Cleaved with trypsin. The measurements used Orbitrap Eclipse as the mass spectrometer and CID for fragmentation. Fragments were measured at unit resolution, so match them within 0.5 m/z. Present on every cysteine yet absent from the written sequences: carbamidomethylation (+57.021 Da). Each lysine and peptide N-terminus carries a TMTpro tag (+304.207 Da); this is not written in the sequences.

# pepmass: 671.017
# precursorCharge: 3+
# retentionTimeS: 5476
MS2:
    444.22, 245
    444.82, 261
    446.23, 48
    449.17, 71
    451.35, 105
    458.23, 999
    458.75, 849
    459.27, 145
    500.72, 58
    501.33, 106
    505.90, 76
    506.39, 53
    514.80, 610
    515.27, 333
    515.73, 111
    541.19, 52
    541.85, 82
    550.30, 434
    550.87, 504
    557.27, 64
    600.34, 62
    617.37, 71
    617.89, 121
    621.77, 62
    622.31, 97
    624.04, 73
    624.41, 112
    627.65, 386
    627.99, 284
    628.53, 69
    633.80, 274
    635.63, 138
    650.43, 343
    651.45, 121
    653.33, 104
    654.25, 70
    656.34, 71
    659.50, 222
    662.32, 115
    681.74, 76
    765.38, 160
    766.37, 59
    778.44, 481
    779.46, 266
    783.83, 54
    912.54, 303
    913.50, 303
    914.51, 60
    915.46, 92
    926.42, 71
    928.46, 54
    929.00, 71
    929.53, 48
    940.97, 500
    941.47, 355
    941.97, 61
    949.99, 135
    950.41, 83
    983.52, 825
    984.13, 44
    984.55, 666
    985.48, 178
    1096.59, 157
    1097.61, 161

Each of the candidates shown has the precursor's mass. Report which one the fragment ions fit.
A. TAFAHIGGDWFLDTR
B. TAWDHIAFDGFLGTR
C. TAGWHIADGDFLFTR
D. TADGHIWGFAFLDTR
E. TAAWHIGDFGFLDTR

Best fit: B

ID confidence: 0.99
Peaks accounted for: 446.23 = y4; 458.23 = b5^2+; 514.80 = b6^2+; 550.30 = b7^2+; 617.37 = y11^2+; 624.04 = b8^2+; 650.43 = y6; 651.45 = y6 13C; 765.38 = y7; 766.37 = y7 13C; 778.44 = b4; 779.46 = b4 13C; 912.54 = y8; 915.46 = b5; 983.52 = y9; 1096.59 = y10